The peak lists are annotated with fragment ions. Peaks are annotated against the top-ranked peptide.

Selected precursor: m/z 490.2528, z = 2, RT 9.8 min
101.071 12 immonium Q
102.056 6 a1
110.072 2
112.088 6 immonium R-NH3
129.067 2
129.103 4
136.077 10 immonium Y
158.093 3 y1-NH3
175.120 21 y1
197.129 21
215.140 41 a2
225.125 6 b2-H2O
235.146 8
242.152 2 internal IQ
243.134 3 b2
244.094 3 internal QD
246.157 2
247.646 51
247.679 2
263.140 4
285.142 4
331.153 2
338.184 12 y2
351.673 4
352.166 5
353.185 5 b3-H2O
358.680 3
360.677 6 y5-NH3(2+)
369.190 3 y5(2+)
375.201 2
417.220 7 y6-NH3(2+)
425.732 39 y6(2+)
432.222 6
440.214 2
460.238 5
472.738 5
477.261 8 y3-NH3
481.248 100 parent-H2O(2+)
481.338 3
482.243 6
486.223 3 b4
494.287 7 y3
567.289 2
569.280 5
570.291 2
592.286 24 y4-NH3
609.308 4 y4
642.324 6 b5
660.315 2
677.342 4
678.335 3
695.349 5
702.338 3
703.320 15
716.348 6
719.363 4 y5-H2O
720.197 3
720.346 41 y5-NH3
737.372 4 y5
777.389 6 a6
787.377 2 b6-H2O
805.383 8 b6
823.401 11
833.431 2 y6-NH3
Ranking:
  EIQDRYR - 0.99
Calculated mass: 978.4883 Da
Backbone bonds with an ion: 6 of 6
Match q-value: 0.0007
Residues the ladder does not order: none
Looks chimeric with: VYFHGNNK (2+), giving b2 263.140, y3 375.201, y4 432.222, y5 569.280, y6 716.348

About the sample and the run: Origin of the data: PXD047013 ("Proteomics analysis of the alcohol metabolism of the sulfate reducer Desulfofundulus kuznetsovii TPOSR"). Organism of origin: Desulfofundulus sp. TPOSR. Recorded for this sample: strain: TPOSR (DSM 110707); genome: GCF_011393055.1; material: cells; treatment: lactate (20 mM) as electron donor; time: mid-exponential phase. The peptides come from proteins digested with trypsin. Note that the data were acquired on Orbitrap Exploris 480 with HCD fragmentation.